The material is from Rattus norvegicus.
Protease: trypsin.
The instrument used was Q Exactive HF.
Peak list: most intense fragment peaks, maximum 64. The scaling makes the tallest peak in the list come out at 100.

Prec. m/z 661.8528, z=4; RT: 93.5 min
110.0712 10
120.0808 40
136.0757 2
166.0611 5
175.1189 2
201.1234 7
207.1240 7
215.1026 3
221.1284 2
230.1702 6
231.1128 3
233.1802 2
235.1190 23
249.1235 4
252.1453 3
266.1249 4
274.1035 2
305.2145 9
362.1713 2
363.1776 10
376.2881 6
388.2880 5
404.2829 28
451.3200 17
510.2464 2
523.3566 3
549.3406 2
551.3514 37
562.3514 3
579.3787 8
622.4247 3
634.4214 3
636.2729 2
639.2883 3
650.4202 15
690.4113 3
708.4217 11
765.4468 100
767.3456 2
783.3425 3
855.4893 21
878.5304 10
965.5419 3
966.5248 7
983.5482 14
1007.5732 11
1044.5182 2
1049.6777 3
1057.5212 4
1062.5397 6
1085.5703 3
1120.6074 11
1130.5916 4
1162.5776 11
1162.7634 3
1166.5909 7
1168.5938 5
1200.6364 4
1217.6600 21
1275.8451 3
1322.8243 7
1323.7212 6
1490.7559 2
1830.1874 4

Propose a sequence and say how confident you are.
(+304.21)-VFVDIEFTGDPHQFEQK(+304.21) [99%]

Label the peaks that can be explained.
y1 at 451.32; y2 at 579.38; y3 at 708.42; y4 at 855.49; y5 at 983.55; y6 at 1120.61; y7 at 1217.66; y10 at 1490.76; b1 at 404.28; b2 at 551.35; b3 at 650.42; b4 at 765.45; b5 at 878.53; b6 at 1007.57; y2-NH3 at 562.35; y3-H2O at 690.41; y5-H2O at 965.54; y5-NH3 at 966.52; y7-NH3 at 1200.64; a1 at 376.29; a2 at 523.36; a3 at 622.42; internal PH-CO at 207.12; internal VD at 215.10; internal FT-CO at 221.13; internal FT-H2O at 231.11; internal PH at 235.12; internal FT at 249.12; internal HQ at 266.12; internal TGD at 274.10; internal FVD at 362.17; internal PHQ at 363.18; internal PHQF at 510.25; internal PHQFE at 639.29; internal PHQFEQ at 767.35; Imm-H at 110.07; Imm-F at 120.08; whole tag at 305.21

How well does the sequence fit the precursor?
-0.3 ppm, based on a calculated m/z of 661.8530.